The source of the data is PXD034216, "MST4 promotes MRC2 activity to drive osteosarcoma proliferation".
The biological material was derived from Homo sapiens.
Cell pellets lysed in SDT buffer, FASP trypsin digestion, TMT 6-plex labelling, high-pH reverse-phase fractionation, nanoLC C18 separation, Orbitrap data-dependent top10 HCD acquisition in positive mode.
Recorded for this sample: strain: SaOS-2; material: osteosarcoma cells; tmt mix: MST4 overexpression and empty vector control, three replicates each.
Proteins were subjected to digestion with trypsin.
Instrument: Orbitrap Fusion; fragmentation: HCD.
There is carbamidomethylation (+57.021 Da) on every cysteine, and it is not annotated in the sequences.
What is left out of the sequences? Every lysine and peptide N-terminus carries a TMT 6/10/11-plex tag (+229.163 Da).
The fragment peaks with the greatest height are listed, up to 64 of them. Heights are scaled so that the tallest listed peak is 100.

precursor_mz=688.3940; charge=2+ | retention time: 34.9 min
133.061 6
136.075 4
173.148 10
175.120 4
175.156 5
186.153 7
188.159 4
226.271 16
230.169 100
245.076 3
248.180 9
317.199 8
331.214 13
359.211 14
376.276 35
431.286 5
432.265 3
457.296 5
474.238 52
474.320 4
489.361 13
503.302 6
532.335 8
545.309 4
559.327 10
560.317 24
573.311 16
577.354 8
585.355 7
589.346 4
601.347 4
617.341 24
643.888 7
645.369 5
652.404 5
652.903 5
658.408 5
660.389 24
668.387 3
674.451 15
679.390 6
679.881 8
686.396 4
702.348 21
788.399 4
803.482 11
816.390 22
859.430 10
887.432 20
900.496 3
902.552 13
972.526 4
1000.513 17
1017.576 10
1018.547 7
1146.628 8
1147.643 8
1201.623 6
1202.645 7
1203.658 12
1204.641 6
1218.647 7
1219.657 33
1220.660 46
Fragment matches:
| m/z | ion |
|---|---|
| 230.17 | whole tag |
| 331.21 | a1 |
| 359.21 | b1 |
| 376.28 | y1 |
| 474.24 | b2 |
| 489.36 | y2 |
| 545.31 | a3 |
| 573.31 | b3 |
| 674.45 | y4 |
| 679.39 | precursor-18(2+) |
| 679.88 | precursor-17(2+) |
| 702.35 | b4 |
| 788.40 | a5 |
| 803.48 | y5 |
| 816.39 | b5 |
| 859.43 | a6 |
| 887.43 | b6 |
| 902.55 | y6 |
| 1000.51 | b7 |
| 1017.58 | y7 |
Ranked matches:
1. EDVENAIK [very high]
Theoretical neutral mass: 1374.7760 Da; Share of listed intensity explained: 51%; Bond coverage: 7 of 7; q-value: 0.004; Taxon: Homo sapiens; Precursor neutral mass: 1374.773 Da; Termini: one end was not made by the enzyme; Order taken from the database: none